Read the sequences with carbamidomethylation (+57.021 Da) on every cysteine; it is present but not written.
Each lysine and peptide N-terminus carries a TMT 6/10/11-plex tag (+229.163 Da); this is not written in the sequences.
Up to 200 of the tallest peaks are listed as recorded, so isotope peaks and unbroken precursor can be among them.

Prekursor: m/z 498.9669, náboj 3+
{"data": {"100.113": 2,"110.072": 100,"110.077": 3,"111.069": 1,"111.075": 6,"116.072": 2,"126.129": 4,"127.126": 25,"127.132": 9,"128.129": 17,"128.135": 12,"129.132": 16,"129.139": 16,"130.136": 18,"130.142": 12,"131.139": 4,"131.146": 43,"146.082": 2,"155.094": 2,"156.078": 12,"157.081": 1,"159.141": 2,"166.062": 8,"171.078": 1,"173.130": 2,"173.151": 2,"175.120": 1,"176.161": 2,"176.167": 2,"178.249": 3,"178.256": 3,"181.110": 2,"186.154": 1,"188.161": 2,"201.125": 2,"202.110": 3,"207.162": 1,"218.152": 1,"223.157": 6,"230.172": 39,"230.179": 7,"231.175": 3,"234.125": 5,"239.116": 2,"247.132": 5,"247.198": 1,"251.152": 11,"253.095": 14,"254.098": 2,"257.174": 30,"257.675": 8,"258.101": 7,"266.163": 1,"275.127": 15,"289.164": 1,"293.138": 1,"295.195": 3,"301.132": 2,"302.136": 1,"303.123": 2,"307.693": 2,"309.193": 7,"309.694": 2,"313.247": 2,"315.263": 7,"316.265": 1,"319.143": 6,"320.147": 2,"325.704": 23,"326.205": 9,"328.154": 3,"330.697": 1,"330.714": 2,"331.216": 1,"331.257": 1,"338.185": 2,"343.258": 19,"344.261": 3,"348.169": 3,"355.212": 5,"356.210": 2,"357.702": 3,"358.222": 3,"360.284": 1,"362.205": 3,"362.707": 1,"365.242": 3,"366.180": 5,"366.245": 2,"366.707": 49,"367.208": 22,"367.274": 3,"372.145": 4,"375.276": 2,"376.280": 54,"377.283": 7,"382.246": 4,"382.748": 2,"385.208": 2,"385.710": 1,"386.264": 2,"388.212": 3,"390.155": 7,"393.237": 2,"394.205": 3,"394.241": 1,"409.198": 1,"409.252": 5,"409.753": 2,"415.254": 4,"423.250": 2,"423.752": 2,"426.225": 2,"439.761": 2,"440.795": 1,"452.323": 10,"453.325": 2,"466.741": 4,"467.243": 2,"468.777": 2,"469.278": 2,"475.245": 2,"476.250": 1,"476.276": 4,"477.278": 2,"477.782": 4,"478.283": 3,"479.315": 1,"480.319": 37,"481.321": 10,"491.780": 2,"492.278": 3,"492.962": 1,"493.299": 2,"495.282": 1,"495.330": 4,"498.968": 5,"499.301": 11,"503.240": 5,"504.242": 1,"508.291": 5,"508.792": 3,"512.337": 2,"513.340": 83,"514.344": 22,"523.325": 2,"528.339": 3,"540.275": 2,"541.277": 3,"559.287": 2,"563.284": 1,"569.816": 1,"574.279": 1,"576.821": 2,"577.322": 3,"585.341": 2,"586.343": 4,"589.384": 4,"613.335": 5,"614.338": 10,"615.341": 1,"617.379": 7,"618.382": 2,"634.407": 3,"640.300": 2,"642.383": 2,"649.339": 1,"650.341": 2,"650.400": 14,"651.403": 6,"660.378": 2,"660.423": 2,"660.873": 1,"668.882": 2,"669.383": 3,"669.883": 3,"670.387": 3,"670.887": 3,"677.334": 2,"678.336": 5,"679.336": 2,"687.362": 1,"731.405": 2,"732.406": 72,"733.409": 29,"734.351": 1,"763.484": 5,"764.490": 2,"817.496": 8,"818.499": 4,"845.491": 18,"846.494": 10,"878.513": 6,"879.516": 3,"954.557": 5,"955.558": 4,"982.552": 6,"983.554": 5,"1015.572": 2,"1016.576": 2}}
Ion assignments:
mz,ion
110.072,imm. H
111.075,imm. H iso1
126.129,reporter ion
127.126,reporter ion
127.132,reporter ion
128.129,reporter ion
128.135,reporter ion
129.132,reporter ion
129.139,reporter ion
130.136,reporter ion
130.142,reporter ion
131.139,reporter ion
131.146,reporter ion
223.157,internal IH-CO
230.172,tag ion
231.175,tag ion iso1
247.132,internal HH-CO
251.152,internal IH
253.095,internal HD
254.098,internal HD iso1
257.174,y2 2+
257.675,y2 2+ iso1
275.127,internal HH
309.193,b3 2+
309.694,b3 2+ iso1
315.263,a1
316.265,a1 iso1
325.704,y3 2+
326.205,y3 2+ iso1
343.258,b1
344.261,b1 iso1
357.702,b4-H2O 2+
366.180,internal HDI
366.707,b4 2+
367.208,b4 2+ iso1
376.280,y1
377.283,y1 iso1
382.246,y4 2+
382.748,y4 2+ iso1
388.212,internal IHH
390.155,internal HHD
423.250,b5 2+
423.752,b5 2+ iso1
439.761,y5 2+
452.323,a2
453.325,a2 iso1
480.319,b2
481.321,b2 iso1
491.780,b6 2+
492.962,p-H2O 3+
493.299,p-H2O 3+ iso1
495.330,y2-H2O
498.968,p 3+
503.240,internal HHDI
504.242,internal HHDI iso1
508.291,y6 2+
508.792,y6 2+ iso1
513.340,y2
514.344,y2 iso1
576.821,y7 2+
577.322,y7 2+ iso1
589.384,a3
617.379,b3
618.382,b3 iso1
650.400,y3
651.403,y3 iso1
732.406,b4
733.409,b4 iso1
763.484,y4
764.490,y4 iso1
817.496,a5
818.499,a5 iso1
845.491,b5
846.494,b5 iso1
878.513,y5
879.516,y5 iso1
954.557,a6
955.558,a6 iso1
982.552,b6
983.554,b6 iso1
1015.572,y6
1016.576,y6 iso1
Candidate peptides: {"LHHDIHHK": 0.99}
Calculated monoisotopic mass: 1493.8621 Da
Share of listed intensity explained: 78%
Backbone bonds with an ion: 7 of 7
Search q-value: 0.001
Protein's organism: Desulfitobacterium hafniense
Observed mass: 1493.879 Da
Residues the ladder does not order: none

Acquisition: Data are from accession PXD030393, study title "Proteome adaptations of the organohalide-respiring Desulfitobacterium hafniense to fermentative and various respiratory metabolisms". Sample origin: Desulfitobacterium hafniense DCB-2. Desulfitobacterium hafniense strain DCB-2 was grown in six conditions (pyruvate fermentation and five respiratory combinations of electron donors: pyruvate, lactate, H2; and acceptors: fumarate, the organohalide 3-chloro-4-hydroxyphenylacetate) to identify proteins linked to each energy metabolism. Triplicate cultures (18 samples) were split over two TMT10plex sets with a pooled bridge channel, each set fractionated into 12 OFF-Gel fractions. Recorded for this sample: strain: DCB-2; material: cells; extract: OFF-Gel peptide fraction; fraction: 10. Protease for the digest: trypsin. Data were collected with HCD fragmentation on Orbitrap Fusion Lumos.